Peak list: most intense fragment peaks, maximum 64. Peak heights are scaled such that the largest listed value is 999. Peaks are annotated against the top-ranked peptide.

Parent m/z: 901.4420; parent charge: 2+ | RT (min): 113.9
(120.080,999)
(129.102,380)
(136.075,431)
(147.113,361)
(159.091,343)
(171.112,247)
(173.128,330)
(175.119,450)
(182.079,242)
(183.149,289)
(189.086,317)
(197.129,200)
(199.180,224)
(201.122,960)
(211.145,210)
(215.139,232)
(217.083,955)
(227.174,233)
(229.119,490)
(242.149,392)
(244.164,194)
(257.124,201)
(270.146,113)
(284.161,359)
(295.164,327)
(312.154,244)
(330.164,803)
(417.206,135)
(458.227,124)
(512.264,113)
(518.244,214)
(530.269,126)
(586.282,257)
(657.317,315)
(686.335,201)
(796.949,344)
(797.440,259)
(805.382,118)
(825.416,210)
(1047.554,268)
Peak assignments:
- 120.080: F immonium
- 136.075: Y immonium
- 182.079: y1
- 189.086: a2
- 217.083: b2
- 295.164: y2
- 312.154: b3-H2O
- 330.164: b3
- 458.227: b4
- 586.282: b5
- 657.317: b6
ID: SELQQAFSVTSLTDLY (confidence 0.90)
Calculated monoisotopic mass: 1800.8782 Da | Precursor error: -4.8 ppm | Matched intensity: 38% | Bonds covered: 7 of 15 | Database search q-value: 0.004

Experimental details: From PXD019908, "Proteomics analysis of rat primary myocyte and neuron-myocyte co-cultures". The sample was prepared from Rattus norvegicus. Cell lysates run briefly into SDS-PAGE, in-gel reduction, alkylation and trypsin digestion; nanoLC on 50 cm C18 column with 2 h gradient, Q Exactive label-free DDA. Peptides were generated by digestion with trypsin. Tandem mass spectra were obtained on Q Exactive.